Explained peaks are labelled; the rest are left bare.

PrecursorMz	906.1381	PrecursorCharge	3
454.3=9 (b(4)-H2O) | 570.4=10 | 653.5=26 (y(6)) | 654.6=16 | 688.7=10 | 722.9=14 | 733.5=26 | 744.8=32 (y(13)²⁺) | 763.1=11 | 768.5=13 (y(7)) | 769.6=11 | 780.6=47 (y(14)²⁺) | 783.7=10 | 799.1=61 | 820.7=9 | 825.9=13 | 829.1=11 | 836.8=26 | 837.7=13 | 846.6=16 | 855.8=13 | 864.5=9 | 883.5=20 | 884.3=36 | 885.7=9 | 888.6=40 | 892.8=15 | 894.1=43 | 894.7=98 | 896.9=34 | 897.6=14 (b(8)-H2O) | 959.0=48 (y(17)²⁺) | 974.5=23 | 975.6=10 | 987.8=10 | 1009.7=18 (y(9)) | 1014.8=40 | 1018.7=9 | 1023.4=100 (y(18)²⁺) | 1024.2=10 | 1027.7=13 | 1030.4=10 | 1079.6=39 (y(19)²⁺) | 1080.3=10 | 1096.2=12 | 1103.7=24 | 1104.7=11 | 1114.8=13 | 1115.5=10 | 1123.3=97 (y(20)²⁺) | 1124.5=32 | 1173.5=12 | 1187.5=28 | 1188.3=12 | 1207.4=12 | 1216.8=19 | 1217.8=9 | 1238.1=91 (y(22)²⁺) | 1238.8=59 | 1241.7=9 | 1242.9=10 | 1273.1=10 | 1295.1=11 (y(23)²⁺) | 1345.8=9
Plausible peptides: {"QLTESLQDELANNK[Label:13C(6)15N(2)]DLQDALNSIK[Label:13C(6)15N(2)]": "secure, 99%"}
Modifications: a heavy SILAC label on K14 and a heavy SILAC label on K24
Formula: C101[13C]12H190N28[15N]4O44
Precursor mass error: +1.0 ppm
Share of listed intensity explained: 35%
Bond coverage: 11 of 23
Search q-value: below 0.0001
Source protein: Type VII secretion system accessory factor EsaA (esaA, P0C049)
Precursor neutral mass: 2715.392 Da
Order taken from the database: T3-E4, D8-L10, N12-D15, L16-Q17, A19-K24

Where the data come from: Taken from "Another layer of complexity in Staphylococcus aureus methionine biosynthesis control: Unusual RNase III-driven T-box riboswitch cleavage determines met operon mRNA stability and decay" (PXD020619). The origin of the sample is Staphylococcus aureus subsp. aureus str. Newman. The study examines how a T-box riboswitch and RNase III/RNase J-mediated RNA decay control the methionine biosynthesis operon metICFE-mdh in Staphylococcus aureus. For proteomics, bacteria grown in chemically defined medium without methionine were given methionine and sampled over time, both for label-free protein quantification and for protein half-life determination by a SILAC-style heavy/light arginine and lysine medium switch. Cleavage enzyme: trypsin. These are CID spectra. Fragments were measured at unit resolution, so match them within 0.5 m/z.